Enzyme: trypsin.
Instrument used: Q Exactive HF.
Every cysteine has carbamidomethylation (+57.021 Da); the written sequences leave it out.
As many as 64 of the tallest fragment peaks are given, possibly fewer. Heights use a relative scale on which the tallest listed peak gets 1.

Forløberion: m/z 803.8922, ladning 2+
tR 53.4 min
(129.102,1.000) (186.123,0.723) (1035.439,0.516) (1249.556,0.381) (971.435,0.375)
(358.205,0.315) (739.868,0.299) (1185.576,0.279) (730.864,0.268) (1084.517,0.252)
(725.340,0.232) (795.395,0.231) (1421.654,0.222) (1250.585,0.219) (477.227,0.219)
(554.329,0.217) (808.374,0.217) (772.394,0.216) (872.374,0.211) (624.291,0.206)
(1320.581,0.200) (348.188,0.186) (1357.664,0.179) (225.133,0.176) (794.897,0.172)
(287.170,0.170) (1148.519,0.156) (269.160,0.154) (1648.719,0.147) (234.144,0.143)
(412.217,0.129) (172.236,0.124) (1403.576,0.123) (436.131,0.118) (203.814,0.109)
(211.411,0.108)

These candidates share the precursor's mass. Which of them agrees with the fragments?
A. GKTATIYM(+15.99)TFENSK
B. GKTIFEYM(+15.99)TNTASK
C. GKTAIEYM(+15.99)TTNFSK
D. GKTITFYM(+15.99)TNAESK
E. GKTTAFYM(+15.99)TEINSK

A.

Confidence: firm
Ion assignments: y1-H2O (129.102); b2 (186.123); y2 (234.144); b3-H2O (269.160); b3 (287.170); y3 (348.188); b4 (358.205); y4 (477.227); b6-H2O (554.329); y5 (624.291); y6 (725.340); y7-CH4SO (808.374); y7 (872.374); y8-CH4SO (971.435); y8 (1035.439); y9-CH4SO (1084.517); y9 (1148.519); y10-CH4SO (1185.576); y10 (1249.556); y12 (1421.654)